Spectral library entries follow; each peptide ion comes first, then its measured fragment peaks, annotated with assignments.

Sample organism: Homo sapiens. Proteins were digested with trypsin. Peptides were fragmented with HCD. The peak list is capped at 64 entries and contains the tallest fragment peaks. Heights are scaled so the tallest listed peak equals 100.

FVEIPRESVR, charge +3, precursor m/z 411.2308
115.087	2	?
116.071	2	?
120.081	100	immonium F
129.066	3	?
129.103	2	?
158.093	4	y1-NH3
175.119	25	y1
197.129	7	?
199.181	2	?
201.124	3	int VE-CO
215.139	20	int EI-CO
219.149	51	a2
229.118	8	int VE
237.135	2	?
243.135	2	int EI
247.144	6	b2
254.162	2	int PR
274.188	1	y2
315.174	2	y5-NH3++
327.078	17	?
351.203	2	?
361.220	7	y3
363.699	14	y6-NH3++
369.125	11	?
372.212	19	y6++
420.242	4	y7-NH3++
428.754	45	y7++
430.267	1	?
453.209	1	?
472.254	3	y4-H2O
484.270	22	y8-H2O++
490.261	5	y4
493.275	82	y8++
524.801	1	?
542.809	32	y9++
569.308	3	int PRESV
586.338	2	?
587.317	4	?
625.335	2	?
629.343	3	y5-NH3
654.398	2	?
682.389	2	?
683.384	10	?
684.377	5	?
694.358	2	?
701.398	3	?
709.364	2	?
712.371	2	?
726.390	26	y6-NH3
726.513	1	?
743.422	3	y6
765.434	3	?
783.437	6	?
811.432	4	?
829.449	2	?
839.475	2	y7-NH3
882.511	2	?
Posterior probability: 0.99

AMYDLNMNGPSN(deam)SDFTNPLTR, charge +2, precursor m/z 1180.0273
127.087	10	?
136.076	14	immonium Y
136.153	5	?
142.679	6	?
152.534	6	?
161.868	6	?
175.091	11	a2
175.120	16	y1
177.141	6	?
198.122	6	?
203.086	16	b2
276.168	15	y2
282.098	7	?
305.740	7	?
308.369	8	?
410.139	11	int MYD
481.174	11	b4
486.308	100	y4
518.106	9	?
600.351	52	y5
601.344	11	?
701.396	16	y6
745.812	11	?
839.344	20	b7
848.460	18	y7
1050.511	16	y9
1051.531	14	?
1349.640	34	y12
1405.675	16	?
1406.654	93	y13
1520.709	44	y14
1651.761	21	y15
Posterior probability: 0.90
Runners-up: AMYDLNMN(deam)GPSNSDFTNPLTR - 0.10

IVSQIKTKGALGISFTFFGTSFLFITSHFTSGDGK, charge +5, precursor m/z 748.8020
120.081	100	immonium F
129.103	6	y1-H2O
185.165	26	a2
204.134	16	y2
207.113	8	int SF-CO
213.160	17	b2
216.098	7	int SQ
221.129	6	?
233.165	8	int FL-CO
235.108	6	int SF
261.160	7	int FL
267.149	5	?
318.145	8	?
329.186	3	?
348.192	4	int ISF
375.168	4	?
376.183	4	y4
428.250	8	b4
463.215	8	y5
488.250	4	?
518.740	5	y10++
541.336	8	b5
564.264	9	y6
575.279	7	y11++
635.319	5	?
641.414	4	?
644.307	3	?
648.815	16	y12++
655.415	4	b13++
689.930	4	b14-H2O++
698.928	6	b14++
705.358	12	y13++
707.908	4	?
708.408	4	?
711.328	12	y7
717.408	3	?
772.469	5	b15++
778.893	8	y14++
779.391	9	y14++ M+1
808.985	3	?
813.986	20	b16-H2O++
822.407	12	y15++
823.032	5	?
823.516	7	?
848.390	8	y8
872.928	6	y16++
882.534	4	?
887.518	5	b17-H2O++
888.017	6	b17-NH3++
892.439	9	y17-H2O++
896.520	8	b17++
901.441	23	y17++
935.419	13	y9
965.969	8	y18-H2O++
974.976	12	y18++
1036.470	27	y10
1039.510	4	y19-H2O++
1048.512	3	y19++
1097.666	4	?
1104.646	4	?
1149.554	16	y11
1251.715	3	?
1296.621	16	y12
1409.703	5	y13
Posterior probability: 0.99